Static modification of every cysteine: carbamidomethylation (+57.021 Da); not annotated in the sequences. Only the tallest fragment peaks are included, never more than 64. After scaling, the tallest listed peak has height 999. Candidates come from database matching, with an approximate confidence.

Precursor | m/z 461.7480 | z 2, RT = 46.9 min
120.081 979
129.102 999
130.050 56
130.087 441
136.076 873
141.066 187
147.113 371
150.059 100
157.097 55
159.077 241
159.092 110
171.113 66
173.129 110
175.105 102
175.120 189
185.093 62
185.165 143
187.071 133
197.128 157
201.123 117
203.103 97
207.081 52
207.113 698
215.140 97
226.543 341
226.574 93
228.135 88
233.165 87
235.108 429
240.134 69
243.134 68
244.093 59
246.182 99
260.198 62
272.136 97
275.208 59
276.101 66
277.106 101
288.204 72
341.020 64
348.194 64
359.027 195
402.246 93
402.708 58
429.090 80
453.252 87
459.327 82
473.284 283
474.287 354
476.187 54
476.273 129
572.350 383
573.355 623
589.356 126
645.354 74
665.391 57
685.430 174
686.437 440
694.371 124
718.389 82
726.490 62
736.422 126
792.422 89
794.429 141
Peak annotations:
147.113 → y_1 +K
246.182 → y_2 +V
476.273 → y_4 +TE
589.356 → y_5 +L
736.422 → y_6 +F
187.071 → b_2 +GE
129.102 → y_1-H2O
130.087 → y_1-NH3
159.077 → a_2
120.081 → imm(F)
Rank 1: GEFLTEVK (confidence 98%)
PTMs: none
Chemical formula: C42H67N9O14
Theoretical neutral mass: 921.4807 Da
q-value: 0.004
Protein's organism: Fervidobacterium changbaicum
Measured neutral mass: 921.481 Da

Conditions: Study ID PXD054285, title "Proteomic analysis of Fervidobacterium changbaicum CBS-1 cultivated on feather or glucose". The sample was taken from Fervidobacterium changbaicum. The protein sample was treated with trypsin for digestion. Measured on Orbitrap Exploris 480.